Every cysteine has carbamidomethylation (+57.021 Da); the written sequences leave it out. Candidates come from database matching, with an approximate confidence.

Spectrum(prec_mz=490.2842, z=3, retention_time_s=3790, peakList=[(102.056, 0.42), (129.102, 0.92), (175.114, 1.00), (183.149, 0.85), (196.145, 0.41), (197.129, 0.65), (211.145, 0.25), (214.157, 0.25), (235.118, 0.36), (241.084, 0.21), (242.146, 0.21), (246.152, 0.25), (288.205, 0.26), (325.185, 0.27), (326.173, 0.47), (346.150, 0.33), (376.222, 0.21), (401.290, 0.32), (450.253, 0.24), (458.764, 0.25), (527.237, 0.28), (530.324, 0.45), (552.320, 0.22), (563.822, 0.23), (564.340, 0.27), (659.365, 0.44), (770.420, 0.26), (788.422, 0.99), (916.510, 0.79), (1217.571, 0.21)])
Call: QLTPIKEEEILR (prob. 0.99)
Molecular formula: C65H113N17O21; Share of listed intensity explained: 56%; Backbone bonds with an ion: 8 of 11; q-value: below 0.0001; Measured neutral mass: 1467.831 Da; Order not shown by the fragments: Q1-L2, P4-I5, L11-R12
Assigned peaks:
y2+	288.205
y3+	401.290
y4+	530.324
y5+	659.365
y6+	788.422
y7+	916.510
y7++	458.764
y9++	563.822
y9+++	376.222
b2+	242.146
y7-NH3++	450.253
b3-H2O+	325.185
b3-NH3+	326.173
a2+	214.157
int. PI-CO	183.149
int. PI	211.145
imm E	102.056

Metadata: The study covers Streptococcus pneumoniae TIGR4 and Streptococcus pneumoniae D39. The sample: strain: TIGR4; genotype: wild type; material: cell lysate; extract: size-exclusion fractions 4-5, >10 kDa, SDS-PAGE band. The protease used was trypsin. The measurements were made on Q Exactive HF.